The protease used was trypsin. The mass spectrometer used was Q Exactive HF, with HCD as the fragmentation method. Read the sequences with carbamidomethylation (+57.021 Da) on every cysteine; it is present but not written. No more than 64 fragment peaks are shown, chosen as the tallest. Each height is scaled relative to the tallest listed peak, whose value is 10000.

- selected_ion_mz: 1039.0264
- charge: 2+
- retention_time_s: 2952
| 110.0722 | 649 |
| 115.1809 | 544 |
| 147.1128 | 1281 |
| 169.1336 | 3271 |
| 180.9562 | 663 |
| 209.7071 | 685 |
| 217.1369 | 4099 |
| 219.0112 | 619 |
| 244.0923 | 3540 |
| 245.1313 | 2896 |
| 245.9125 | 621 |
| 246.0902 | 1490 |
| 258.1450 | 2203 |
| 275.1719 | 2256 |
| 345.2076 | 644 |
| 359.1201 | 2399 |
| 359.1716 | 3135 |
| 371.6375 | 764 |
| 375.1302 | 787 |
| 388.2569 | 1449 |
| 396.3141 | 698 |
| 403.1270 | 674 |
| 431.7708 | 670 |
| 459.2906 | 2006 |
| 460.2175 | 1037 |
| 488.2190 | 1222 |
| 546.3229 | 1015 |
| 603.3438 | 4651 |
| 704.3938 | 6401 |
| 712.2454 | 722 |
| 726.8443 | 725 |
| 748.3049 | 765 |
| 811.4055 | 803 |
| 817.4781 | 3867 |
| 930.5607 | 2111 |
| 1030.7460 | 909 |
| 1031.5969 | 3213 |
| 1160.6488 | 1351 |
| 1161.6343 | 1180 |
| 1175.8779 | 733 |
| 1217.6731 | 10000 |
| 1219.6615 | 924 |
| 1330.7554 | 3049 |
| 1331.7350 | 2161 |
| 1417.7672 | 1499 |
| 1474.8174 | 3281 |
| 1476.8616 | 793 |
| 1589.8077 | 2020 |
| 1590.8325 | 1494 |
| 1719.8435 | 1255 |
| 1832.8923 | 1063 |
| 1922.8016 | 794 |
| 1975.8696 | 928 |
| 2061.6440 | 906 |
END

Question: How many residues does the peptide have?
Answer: 20 amino acid residues.

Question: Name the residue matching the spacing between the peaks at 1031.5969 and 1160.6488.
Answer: The peaks are 129.0519 apart, matching glutamate (E) with residue mass 129.0426.

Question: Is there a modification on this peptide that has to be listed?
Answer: No, none.

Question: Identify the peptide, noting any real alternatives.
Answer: LMNEDGSLGETLLTGSALQK (almost certain, 99%)

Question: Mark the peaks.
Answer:
mz,ion
1217.67,y12
704.39,y7
603.34,y6
217.14,a2
817.48,y8
244.09,internal NE
1474.82,y15
1031.60,y10
359.17,b3
1330.76,y13
245.13,b2
359.12,internal NED
275.17,y2
258.15,y2-NH3
930.56,y9
459.29,y4
1417.77,y14
246.09,internal MN
388.26,y3
1160.65,y11
147.11,y1
488.22,b4
546.32,y5
375.13,internal MNE